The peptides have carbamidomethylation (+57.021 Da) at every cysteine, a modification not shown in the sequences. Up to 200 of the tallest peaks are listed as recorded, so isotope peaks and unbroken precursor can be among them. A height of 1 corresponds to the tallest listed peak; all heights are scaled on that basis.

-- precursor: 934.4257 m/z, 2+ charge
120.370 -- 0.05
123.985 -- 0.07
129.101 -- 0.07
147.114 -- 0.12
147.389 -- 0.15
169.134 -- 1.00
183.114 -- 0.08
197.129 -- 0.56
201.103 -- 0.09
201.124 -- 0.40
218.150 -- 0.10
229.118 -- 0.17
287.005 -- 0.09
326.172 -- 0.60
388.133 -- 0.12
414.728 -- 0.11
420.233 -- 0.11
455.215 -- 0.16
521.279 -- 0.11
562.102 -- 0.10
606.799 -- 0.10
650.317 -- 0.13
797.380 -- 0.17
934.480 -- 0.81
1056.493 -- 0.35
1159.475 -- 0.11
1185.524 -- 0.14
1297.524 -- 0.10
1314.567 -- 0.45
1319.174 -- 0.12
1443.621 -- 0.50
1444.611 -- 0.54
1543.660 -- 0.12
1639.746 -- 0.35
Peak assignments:
- y1 +K, 147.114
- y2 +A, 218.150
- y4 +AM, 420.233
- y5 +T, 521.279
- y6 +E, 650.317
- y7 +F, 797.380
- y9 +MQ, 1056.493
- y10 +E, 1185.524
- y11 +E, 1314.567
- y12 +E, 1443.621
- y14 +PV, 1639.746
- b2 +EV, 229.118
- b3 +P, 326.172
- y11-NH3, 1297.524
- a2, 201.124
- int VP-CO, 169.134
- int VP, 197.129
- int EEE, 388.133
- int PVEE, 455.215
Putative peptide: EVPVEEEMQFETAMAK
Match confidence: 0.99
Could also be: none close
Mods: none
Calculated monoisotopic mass: 1866.8380 Da
Error: -0.6 ppm
Intensity explained: 68%
Species: Trichoplusia ni

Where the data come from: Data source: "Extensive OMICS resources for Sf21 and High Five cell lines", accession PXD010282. The study's record names Spodoptera frugiperda and Trichoplusia ni. Sample conditions: strain: High Five; material: cells; extract: tryptic peptides, high pH reversed-phase prefractionated; method: MaxQuant Andromeda peak list, HCD FTMS. Digestion protease: trypsin. Peaks come from MaxQuant's processed lists, in which most multiply charged fragments are given as 1+.